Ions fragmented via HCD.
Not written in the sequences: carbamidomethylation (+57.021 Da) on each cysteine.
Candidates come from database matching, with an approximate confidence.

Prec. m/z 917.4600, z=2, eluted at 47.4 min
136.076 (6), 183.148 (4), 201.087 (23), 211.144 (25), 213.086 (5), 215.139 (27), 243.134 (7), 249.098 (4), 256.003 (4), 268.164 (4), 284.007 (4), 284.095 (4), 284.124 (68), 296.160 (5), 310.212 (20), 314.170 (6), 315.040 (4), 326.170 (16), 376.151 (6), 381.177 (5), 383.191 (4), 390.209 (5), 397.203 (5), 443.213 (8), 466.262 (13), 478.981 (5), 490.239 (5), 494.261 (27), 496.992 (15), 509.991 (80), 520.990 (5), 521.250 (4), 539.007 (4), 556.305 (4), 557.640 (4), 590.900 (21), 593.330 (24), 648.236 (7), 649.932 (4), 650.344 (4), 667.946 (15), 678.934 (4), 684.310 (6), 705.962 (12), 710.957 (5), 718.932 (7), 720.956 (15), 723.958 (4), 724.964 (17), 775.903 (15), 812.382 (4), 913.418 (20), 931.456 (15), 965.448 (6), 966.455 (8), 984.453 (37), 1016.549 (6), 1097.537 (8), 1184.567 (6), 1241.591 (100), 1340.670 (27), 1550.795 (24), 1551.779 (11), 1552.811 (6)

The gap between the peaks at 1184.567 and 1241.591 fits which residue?
Subtraction gives 57.024, which matches the residue mass of glycine (G) (57.021).

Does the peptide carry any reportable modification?
No modifications to list.

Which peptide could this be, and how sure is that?
  PADPLVGSIATQYMTNR: very high, 99%

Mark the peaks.
136.076 is immonium Y, 183.148 is PL-CO internal, 211.144 is PL internal, 213.086 is DP internal, 284.124 is b3, 310.212 is PLV internal, 326.170 is DPL internal, 381.177 is b4, 390.209 is y3, 466.262 is a5, 494.261 is b5, 521.250 is y4, 593.330 is b6, 650.344 is b7, 684.310 is y5, 775.903 is y14²⁺, 812.382 is y6, 913.418 is y7, 966.455 is y8-H2O, 984.453 is y8, 1097.537 is y9, 1184.567 is y10, 1241.591 is y11, 1340.670 is y12, 1550.795 is y14

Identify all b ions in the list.
b3, b4, b5, b6 and b7.

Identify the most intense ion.
That's y11 at m/z 1241.591, in other words the last 11 residues (GSIATQYMTNR), charge 1+.